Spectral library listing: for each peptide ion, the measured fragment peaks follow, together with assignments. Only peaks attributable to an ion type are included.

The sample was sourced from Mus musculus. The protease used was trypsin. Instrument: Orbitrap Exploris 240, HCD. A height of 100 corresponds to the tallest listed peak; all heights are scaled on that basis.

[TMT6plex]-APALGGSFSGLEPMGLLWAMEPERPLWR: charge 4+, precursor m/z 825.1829
moz = 120.080, height = 98, annotation = imm F;
moz = 143.118, height = 10, annotation = int. LG-CO;
moz = 159.092, height = 5, annotation = imm W;
moz = 171.112, height = 5, annotation = int. LG;
moz = 175.119, height = 19, annotation = y1;
moz = 230.169, height = 18, annotation = whole tag;
moz = 286.122, height = 15, annotation = int. PMG;
moz = 301.207, height = 13, annotation = b1;
moz = 399.204, height = 11, annotation = int. PMGL;
moz = 469.296, height = 32, annotation = b3;
moz = 571.335, height = 13, annotation = y4;
moz = 582.380, height = 33, annotation = b4;
moz = 639.400, height = 17, annotation = b5;
moz = 642.828, height = 5, annotation = y10 2+;
moz = 696.423, height = 27, annotation = b6;
moz = 727.435, height = 6, annotation = y5;
moz = 735.866, height = 12, annotation = y11 2+;
moz = 755.461, height = 10, annotation = a7;
moz = 765.444, height = 33, annotation = b7-H2O;
moz = 783.455, height = 43, annotation = b7;
moz = 792.410, height = 15, annotation = y12 2+;
moz = 877.461, height = 17, annotation = y14 2+;
moz = 902.531, height = 5, annotation = a8;
moz = 930.521, height = 14, annotation = b8;
moz = 936.501, height = 11, annotation = y7-NH3;
moz = 942.980, height = 9, annotation = y15 2+;
moz = 953.529, height = 13, annotation = y7;
moz = 991.508, height = 72, annotation = y16 2+;
moz = 992.010, height = 100, annotation = y16 2+ M+1;
moz = 1017.556, height = 5, annotation = b9;
moz = 1047.522, height = 10, annotation = y17-NH3 2+;
moz = 1056.028, height = 14, annotation = y17 2+;
moz = 1074.575, height = 22, annotation = b10;
moz = 1141.080, height = 15, annotation = y19 2+;
moz = 1184.596, height = 15, annotation = y20 2+;
moz = 1196.588, height = 5, annotation = y9-NH3;
moz = 1267.625, height = 8, annotation = y10-NH3;
moz = 1453.697, height = 8, annotation = y11-NH3
Estimated confidence: 99%

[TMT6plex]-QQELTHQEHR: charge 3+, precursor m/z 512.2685
moz = 110.071, height = 100, annotation = imm H;
moz = 112.087, height = 6, annotation = imm R-NH3;
moz = 158.092, height = 7, annotation = y1-NH3;
moz = 175.119, height = 48, annotation = y1;
moz = 230.169, height = 14, annotation = whole tag;
moz = 239.114, height = 5, annotation = int. TH;
moz = 266.125, height = 6, annotation = int. HQ;
moz = 295.151, height = 5, annotation = y2-NH3;
moz = 312.178, height = 40, annotation = y2;
moz = 330.235, height = 5, annotation = a1;
moz = 353.672, height = 22, annotation = y5 2+;
moz = 358.228, height = 20, annotation = b1;
moz = 395.167, height = 8, annotation = int. HQE;
moz = 404.196, height = 6, annotation = y6 2+;
moz = 424.194, height = 4, annotation = y3-NH3;
moz = 441.220, height = 17, annotation = y3;
moz = 458.292, height = 4, annotation = a2;
moz = 483.763, height = 4, annotation = b6 2+;
moz = 486.287, height = 44, annotation = b2;
moz = 506.265, height = 7, annotation = p-H2O 3+;
moz = 547.793, height = 9, annotation = b7 2+;
moz = 551.269, height = 10, annotation = y4-H2O;
moz = 552.251, height = 10, annotation = y4-NH3;
moz = 569.279, height = 57, annotation = y4;
moz = 587.335, height = 20, annotation = a3;
moz = 612.315, height = 4, annotation = b8 2+;
moz = 615.330, height = 85, annotation = b3;
moz = 700.419, height = 8, annotation = a4;
moz = 706.337, height = 36, annotation = y5;
moz = 728.414, height = 34, annotation = b4;
moz = 789.375, height = 4, annotation = y6-H2O;
moz = 790.362, height = 4, annotation = y6-NH3;
moz = 801.467, height = 7, annotation = a5;
moz = 807.385, height = 28, annotation = y6;
moz = 811.450, height = 16, annotation = b5-H2O;
moz = 829.461, height = 34, annotation = b5;
moz = 920.468, height = 7, annotation = y7
Estimated confidence: 99%

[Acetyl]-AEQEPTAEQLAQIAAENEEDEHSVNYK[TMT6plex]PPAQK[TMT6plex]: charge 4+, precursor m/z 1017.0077
moz = 114.055, height = 24, annotation = b1;
moz = 171.112, height = 6, annotation = int. PT-CO;
moz = 181.097, height = 8, annotation = int. PT-H2O;
moz = 199.107, height = 7, annotation = int. PT;
moz = 200.102, height = 9, annotation = int. AQ;
moz = 201.086, height = 5, annotation = int. AE;
moz = 214.154, height = 5, annotation = int. QL-CO;
moz = 230.113, height = 5, annotation = int. EQ-CO;
moz = 230.169, height = 14, annotation = whole tag;
moz = 240.097, height = 41, annotation = int. EQ-H2O;
moz = 242.149, height = 4, annotation = int. QL;
moz = 243.097, height = 23, annotation = b2;
moz = 252.134, height = 8, annotation = int. PTA-H2O;
moz = 258.108, height = 44, annotation = int. EQ;
moz = 270.144, height = 6, annotation = int. PTA;
moz = 313.186, height = 12, annotation = int. QLA;
moz = 329.145, height = 8, annotation = int. AEQ;
moz = 353.181, height = 7, annotation = int. EQL-H2O;
moz = 369.139, height = 8, annotation = int. EQE-H2O;
moz = 371.155, height = 14, annotation = b3;
moz = 371.191, height = 6, annotation = int. EQL;
moz = 376.275, height = 9, annotation = y1;
moz = 385.242, height = 4, annotation = y5 2+;
moz = 387.150, height = 7, annotation = int. EQE;
moz = 399.186, height = 17, annotation = int. EPTA;
moz = 442.228, height = 4, annotation = int. AEQL;
moz = 500.198, height = 15, annotation = b4;
moz = 504.333, height = 6, annotation = y2;
moz = 527.245, height = 17, annotation = int. PTAEQ;
moz = 563.870, height = 6, annotation = y6 2+;
moz = 640.328, height = 11, annotation = int. PTAEQL;
moz = 672.423, height = 13, annotation = y4;
moz = 702.423, height = 9, annotation = y8 2+;
moz = 751.957, height = 5, annotation = y9 2+;
moz = 769.475, height = 100, annotation = y5;
moz = 795.473, height = 13, annotation = y10 2+;
moz = 864.002, height = 13, annotation = y11 2+;
moz = 872.107, height = 5, annotation = y19 3+;
moz = 928.523, height = 11, annotation = y12 2+;
moz = 986.037, height = 7, annotation = y13 2+;
moz = 1050.557, height = 7, annotation = y14 2+;
moz = 1115.079, height = 4, annotation = y15 2+;
moz = 1126.733, height = 7, annotation = y6;
moz = 1172.101, height = 9, annotation = y16 2+;
moz = 1236.622, height = 7, annotation = y17 2+;
moz = 1272.140, height = 12, annotation = y18 2+;
moz = 1299.151, height = 5, annotation = y19-NH3 2+;
moz = 1307.659, height = 19, annotation = y19 2+;
moz = 1364.200, height = 7, annotation = y20 2+;
moz = 1403.838, height = 6, annotation = y8;
moz = 1463.749, height = 5, annotation = y22 2+
Estimated confidence: 99%